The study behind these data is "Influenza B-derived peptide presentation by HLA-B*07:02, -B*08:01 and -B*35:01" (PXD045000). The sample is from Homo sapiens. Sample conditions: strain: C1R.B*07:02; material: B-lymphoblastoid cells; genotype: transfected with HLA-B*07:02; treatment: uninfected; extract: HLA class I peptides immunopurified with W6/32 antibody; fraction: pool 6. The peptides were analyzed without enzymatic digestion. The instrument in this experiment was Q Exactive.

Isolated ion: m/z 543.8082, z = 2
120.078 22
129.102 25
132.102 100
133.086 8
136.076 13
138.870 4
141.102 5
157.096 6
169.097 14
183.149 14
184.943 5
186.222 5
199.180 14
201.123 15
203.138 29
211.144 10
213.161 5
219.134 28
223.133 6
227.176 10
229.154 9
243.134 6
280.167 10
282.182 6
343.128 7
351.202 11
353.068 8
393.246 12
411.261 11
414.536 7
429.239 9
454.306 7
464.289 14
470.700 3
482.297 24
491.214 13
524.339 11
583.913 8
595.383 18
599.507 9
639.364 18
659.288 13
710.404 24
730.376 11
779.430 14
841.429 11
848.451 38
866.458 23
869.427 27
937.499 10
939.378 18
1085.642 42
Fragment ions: 132.102 y1 | 203.138 y2 | 169.097 b2 | 282.182 b3 | 482.297 b5 | 595.383 b6 | 710.404 b7 | 351.202 b4-H2O | 464.289 b5-H2O | 779.430 b8-H2O | 866.458 b9-H2O | 937.499 b10-H2O | 141.102 a2 | 411.261 int PLSL
Assignment: APLSLIDSSAL
Confidence in the match: very high, 99%
Alternative assignments: none found
Elemental formula: C48H83N11O17 | Theoretical neutral mass: 1085.5968 Da | Mass error: +4.6 ppm | Share of listed intensity explained: 38% | Bonds covered: 7 of 10 | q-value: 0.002 | Organism: Homo sapiens | Measured neutral mass: 1085.602 Da | Order not fixed by the main ion series: A1-P2, S4-L5